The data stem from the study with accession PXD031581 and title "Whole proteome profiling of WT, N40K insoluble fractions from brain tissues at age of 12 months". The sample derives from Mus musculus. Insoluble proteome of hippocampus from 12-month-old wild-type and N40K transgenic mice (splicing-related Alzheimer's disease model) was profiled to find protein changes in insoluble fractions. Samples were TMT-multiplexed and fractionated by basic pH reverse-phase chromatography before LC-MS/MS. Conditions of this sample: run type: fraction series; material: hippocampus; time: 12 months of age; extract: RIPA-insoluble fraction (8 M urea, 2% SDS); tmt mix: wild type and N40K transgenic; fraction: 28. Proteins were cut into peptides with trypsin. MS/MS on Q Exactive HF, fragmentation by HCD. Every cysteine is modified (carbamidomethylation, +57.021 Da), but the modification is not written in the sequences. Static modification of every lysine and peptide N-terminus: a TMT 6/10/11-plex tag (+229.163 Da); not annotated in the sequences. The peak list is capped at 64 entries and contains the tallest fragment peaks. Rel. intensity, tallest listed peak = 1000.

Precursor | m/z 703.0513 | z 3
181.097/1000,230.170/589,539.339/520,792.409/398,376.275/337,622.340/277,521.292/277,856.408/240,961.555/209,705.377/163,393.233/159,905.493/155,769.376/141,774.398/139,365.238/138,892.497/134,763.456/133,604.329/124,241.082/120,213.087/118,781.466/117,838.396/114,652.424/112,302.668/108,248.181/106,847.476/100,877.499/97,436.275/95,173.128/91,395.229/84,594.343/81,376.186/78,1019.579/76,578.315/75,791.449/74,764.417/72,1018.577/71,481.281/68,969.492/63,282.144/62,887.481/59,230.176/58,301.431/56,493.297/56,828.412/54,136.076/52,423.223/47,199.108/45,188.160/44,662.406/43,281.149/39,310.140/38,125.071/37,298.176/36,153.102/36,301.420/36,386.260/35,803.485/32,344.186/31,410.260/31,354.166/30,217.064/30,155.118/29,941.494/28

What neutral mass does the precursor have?
2106.132 Da, from (m/z − 1.00728) × 3.

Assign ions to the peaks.
136.076,imm Y
230.170,intact tag
365.238,a1
376.275,y1
393.233,b1
493.297,a2
521.292,b2
539.339,y2
594.343,a3
604.329,b3-H2O
622.340,b3
652.424,y3
705.377,b4-CH4SO
763.456,y4-H2O
769.376,b4
781.466,y4
792.409,b5-CH4SO
828.412,a5
838.396,b5-H2O
856.408,b5
905.493,b6-CH4SO
941.494,a6
961.555,y6-CH4SO
969.492,b6
1018.577,b7-CH4SO
1019.579,b7-CH4SO 13C

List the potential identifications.
  YQTM[+15.9949]SILPM[+15.9949]ELYK [90%]